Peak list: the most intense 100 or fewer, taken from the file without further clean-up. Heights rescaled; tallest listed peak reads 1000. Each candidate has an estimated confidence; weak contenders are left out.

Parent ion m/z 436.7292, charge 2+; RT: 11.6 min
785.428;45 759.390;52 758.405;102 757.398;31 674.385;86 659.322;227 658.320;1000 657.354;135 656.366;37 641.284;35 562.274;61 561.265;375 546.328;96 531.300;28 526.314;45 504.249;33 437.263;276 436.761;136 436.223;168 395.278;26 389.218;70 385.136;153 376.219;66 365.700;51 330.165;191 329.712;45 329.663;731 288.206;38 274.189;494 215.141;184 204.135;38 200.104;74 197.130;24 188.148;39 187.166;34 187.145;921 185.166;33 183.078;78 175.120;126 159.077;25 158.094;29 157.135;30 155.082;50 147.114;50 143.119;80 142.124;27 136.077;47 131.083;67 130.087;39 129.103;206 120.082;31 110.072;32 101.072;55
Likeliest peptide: TLPGDDVR
Estimated probability: 99%
Mass error: +4.5 ppm
Explained intensity: 65%
Bond coverage: 6 of 7
Protein match: Acyl-CoA dehydrogenase (C3Y92_01775, A0A4P6HGH3)
Neutral mass: 871.444 Da
Explained peaks: 658.320 y6 | 187.145 a2 | 329.663 y6^2 | 274.189 y2 | 561.265 y5 | 659.322 y6 13C | 330.165 y6^2 13C | 215.141 b2 | 385.136 internal PGDD | 175.120 y1 | 389.218 y3 | 155.082 internal PG | 188.148 a2 13C | 504.249 y4 | 158.094 y1-NH3 | 197.130 b2-H2O

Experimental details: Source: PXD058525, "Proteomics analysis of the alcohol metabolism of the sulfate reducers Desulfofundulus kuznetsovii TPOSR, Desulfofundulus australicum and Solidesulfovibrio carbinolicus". Sample conditions: material: cells; genotype: wild type; treatment: electron donor: ethanol; dose: 20 mM; medium: sulfate basal medium with cobalt and vitamin B12; time: mid-exponential phase. Proteolysis: trypsin. The mass spectrometer used was Orbitrap Exploris 480, with HCD as the fragmentation method.